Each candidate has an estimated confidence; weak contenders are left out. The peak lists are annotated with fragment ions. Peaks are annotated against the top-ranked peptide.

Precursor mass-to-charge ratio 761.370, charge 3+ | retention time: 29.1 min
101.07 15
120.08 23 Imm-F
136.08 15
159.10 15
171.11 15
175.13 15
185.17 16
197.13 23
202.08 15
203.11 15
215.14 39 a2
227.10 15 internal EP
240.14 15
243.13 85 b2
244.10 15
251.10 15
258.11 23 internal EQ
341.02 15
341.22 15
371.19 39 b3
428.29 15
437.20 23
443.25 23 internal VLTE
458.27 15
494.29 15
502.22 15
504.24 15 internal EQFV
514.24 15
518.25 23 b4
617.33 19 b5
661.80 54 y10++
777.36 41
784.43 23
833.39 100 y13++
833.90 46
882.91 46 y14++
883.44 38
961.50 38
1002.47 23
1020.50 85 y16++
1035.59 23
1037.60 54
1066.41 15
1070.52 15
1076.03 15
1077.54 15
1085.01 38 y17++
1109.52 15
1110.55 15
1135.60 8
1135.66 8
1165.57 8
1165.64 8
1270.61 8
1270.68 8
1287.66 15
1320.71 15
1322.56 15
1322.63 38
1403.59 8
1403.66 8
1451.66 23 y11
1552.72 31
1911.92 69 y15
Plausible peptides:
* IEQFVLTEPEKSWEEFDR (confidence 90%)
Modifications: none
Elemental formula: C104H152N24O34
Explained intensity: 45%
Cleavages seen: 7 of 17
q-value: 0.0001

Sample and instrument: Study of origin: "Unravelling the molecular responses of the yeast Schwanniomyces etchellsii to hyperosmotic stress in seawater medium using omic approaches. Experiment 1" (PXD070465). Sample details: organism: Schwanniomyces etchellsii; strain: CECT 11406; material: yeast cells. Peptides were produced with trypsin as the protease. The mass spectrometer used for acquisition was TripleTOF 6600+.